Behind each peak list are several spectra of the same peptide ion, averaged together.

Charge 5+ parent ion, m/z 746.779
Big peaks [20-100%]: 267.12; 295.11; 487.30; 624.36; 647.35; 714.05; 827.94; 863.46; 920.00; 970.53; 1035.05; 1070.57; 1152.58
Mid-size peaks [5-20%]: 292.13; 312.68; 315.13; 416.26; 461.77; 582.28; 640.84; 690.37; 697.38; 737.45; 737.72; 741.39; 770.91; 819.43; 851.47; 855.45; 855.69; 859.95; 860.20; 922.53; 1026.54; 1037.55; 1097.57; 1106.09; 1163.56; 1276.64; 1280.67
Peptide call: MYQDLIRNELNEAAETLANFLKDDANIHAIQR
Assignment confidence: 0.99
Not ruled out: -
Elemental formula: C161H257N47O53S
Calculated monoisotopic mass: 3728.8581 Da
Explained intensity: 90%
Protein match: Phosphoheptose isomerase (gmhA, P63224)
Residues: 1-32
Protein's organism: Escherichia coli
Fragment annotation: [(267.12, "a2"), (863.46, "y15++"), (624.36, "y5"), (827.94, "y14++"), (487.30, "y4"), (970.53, "y17++"), (1070.57, "y19++"), (920.00, "y16++"), (1035.05, "y18++"), (1152.58, "y10"), (295.11, "b2"), (647.35, "y17+++"), (714.05, "y19+++"), (1163.56, "b9"), (312.68, "y5++"), (770.91, "y13++"), (640.84, "y11++"), (697.38, "y12++"), (1106.09, "y20++"), (1280.67, "y11"), (690.37, "y18+++"), (461.77, "y8++"), (1097.57, "y20-NH3++"), (737.72, "y20+++"), (416.26, "y3"), (1276.64, "b10"), (819.43, "y14-NH3++"), (1037.55, "y9"), (582.28, "b9++"), (922.53, "y8"), (315.13, "int NEA"), (292.13, "int YQ"), (1026.54, "y18-NH3++")]

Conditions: The biological source of the sample is Escherichia coli. The data were collected using HCD fragmentation.